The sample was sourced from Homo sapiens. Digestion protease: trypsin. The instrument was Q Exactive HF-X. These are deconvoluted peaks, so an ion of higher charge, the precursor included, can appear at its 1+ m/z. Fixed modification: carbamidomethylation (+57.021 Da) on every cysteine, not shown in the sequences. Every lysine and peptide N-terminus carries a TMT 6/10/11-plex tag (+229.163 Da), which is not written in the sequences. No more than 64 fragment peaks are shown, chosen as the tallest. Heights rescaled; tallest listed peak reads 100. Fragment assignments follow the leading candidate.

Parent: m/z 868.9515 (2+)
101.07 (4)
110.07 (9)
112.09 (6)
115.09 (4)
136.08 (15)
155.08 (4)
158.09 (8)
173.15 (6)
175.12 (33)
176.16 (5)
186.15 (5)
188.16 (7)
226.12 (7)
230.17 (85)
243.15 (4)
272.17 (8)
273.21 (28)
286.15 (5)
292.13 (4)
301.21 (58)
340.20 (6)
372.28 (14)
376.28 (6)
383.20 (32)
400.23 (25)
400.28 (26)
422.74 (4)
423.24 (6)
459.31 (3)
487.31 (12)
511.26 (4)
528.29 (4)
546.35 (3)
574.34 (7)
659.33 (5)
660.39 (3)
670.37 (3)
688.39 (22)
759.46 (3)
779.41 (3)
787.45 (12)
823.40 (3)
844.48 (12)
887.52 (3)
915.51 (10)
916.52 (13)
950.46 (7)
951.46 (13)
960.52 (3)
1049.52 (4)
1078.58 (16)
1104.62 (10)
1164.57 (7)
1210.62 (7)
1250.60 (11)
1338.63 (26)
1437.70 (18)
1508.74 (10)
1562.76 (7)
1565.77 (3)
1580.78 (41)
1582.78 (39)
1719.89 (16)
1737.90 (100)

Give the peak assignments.
230.17 [tag ion] | 301.21 [b1] | 175.12 [y1] | 383.20 [y4-NH3] | 273.21 [a1] | 400.28 [b2] | 400.23 [y4] | 688.39 [b5] | 1078.58 [b9] | 136.08 [Y immonium] | 372.28 [a2] | 487.31 [b3] | 844.48 [b7] | 787.45 [b6] | 1250.60 [y12] | 915.51 [b8] | 158.09 [y1-NH3] | 574.34 [b4] | 226.12 [QP internal] | 950.46 [y9] | 112.09 [R-NH3 immonium] | 659.33 [y6] | 286.15 [y3-NH3] | 1049.52 [y10] | 101.07 [Q immonium] | 292.13 [GAY internal] | 155.08 [PG internal] | 528.29 [y5] | 511.26 [y5-NH3] | 759.46 [a6] | 660.39 [a5] | 546.35 [a4] | 887.52 [a8] | 459.31 [a3] | 670.37 [b5-H2O]

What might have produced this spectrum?
AVSSNVGAYMQPGAR
How sure: almost certain, 99%

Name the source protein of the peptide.
Tuftelin-interacting protein 11 (TFIP11, Q9UBB9), residues 714 to 728.

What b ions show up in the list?
b1, b2, b3, b4, b5, b6, b7, b8 and b9.

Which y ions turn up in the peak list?
y1, y4, y5, y6, y9, y10 and y12.

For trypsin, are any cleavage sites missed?
Count: 0.